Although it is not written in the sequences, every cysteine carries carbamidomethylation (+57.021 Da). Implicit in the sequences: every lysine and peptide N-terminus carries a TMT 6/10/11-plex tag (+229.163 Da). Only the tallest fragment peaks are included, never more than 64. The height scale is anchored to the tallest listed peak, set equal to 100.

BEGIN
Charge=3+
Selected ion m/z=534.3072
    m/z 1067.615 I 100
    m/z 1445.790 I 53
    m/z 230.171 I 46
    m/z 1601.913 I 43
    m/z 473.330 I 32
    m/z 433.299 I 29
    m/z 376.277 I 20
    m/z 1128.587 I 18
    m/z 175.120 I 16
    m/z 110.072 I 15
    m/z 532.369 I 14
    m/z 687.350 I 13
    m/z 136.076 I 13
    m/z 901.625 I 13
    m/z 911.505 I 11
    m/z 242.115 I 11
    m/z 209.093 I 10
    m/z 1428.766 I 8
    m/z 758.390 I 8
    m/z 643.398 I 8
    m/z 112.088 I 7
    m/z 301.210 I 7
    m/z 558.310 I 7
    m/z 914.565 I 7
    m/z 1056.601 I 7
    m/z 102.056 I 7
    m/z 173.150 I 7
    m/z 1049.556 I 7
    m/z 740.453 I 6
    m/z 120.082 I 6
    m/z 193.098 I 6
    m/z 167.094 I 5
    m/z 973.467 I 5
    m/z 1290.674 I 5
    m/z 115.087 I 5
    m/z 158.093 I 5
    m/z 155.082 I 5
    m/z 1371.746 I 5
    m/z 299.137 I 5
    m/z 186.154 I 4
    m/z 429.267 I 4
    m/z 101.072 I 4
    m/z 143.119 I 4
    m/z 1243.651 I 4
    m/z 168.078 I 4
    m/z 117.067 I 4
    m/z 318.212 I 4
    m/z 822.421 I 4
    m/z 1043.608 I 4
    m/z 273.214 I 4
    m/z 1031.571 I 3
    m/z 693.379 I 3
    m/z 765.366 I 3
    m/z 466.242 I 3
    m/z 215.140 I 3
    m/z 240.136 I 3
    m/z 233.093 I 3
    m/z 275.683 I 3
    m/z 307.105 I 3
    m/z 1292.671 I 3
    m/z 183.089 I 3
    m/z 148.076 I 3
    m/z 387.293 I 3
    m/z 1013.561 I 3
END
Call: AQEEAVRDPK
P(correct): 99%
Mods: only the fixed ones; Calculated monoisotopic mass: 1599.8986 Da; Bond coverage: 8 of 9; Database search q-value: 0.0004; Measured neutral mass: 1599.900 Da
What each peak is:
101.072	imm(Q)
102.056	imm(E)
112.088	imm(R-NH3)
230.171	tag ion
273.214	a1
301.210	b1
376.277	y1
429.267	b2
473.330	y2
558.310	b3
687.350	b4
758.390	b5
914.565	y6
1013.561	b7
1043.608	y7
1128.587	b8

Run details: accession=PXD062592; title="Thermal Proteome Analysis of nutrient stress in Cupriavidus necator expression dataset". Source organism: Cupriavidus necator H16. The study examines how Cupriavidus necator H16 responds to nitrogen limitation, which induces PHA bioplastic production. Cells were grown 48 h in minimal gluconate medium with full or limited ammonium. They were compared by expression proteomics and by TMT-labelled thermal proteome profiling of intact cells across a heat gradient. Sample conditions: strain: H16; material: cells. Digest: trypsin. The spectra were recorded on Q Exactive. The peak lists were processed by MaxQuant, which moves fragments of known charge to their 1+ m/z.